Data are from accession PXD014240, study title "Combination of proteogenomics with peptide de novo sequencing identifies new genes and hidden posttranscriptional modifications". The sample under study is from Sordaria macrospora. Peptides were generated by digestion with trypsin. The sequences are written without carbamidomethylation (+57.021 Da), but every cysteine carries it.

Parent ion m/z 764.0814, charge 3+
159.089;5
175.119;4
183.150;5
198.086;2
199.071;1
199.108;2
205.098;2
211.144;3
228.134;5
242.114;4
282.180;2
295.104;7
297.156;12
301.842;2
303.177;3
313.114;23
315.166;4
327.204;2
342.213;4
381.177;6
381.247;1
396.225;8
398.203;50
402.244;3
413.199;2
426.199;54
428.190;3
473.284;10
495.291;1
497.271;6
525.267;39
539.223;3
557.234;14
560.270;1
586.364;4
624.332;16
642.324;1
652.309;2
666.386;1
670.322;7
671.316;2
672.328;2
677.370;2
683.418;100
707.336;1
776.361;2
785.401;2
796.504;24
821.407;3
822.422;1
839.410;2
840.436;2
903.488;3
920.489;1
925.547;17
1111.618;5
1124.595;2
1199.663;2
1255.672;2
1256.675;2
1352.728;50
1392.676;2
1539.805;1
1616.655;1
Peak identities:
m/z 175.119: y1
m/z 303.177: y2
m/z 402.244: y3
m/z 473.284: y4
m/z 586.364: y5
m/z 683.418: y6
m/z 342.213: y6²⁺
m/z 796.504: y7
m/z 925.547: y8
m/z 1111.618: y9
m/z 1255.672: y11
m/z 1352.728: y12
m/z 199.071: b2
m/z 313.114: b3
m/z 426.199: b4
m/z 525.267: b5
m/z 624.332: b6
m/z 839.410: b8
m/z 666.386: y6-NH3
m/z 295.104: b3-H2O
m/z 821.407: b8-H2O
m/z 920.489: b9-H2O
m/z 398.203: a4
m/z 497.271: a5
m/z 183.150: internal-LP-CO
m/z 211.144: internal-LP
m/z 228.134: internal-NI
m/z 242.114: internal-PGS
m/z 282.180: internal-PIA
m/z 297.156: internal-SNI-H2O
m/z 315.166: internal-SNI
m/z 327.204: internal-NIV
m/z 381.247: internal-PIAV
m/z 428.190: internal-PGSW
m/z 557.234: internal-PGSWE
m/z 670.322: internal-PGSWEL
m/z 159.089: immonium W
m/z 1256.675: y11 M+1
Leading candidate: [Glu->pyro-Glu]-ESNIVVQSVPGSWELPIAVQR (75%)
Neutral mass: 2289.222 Da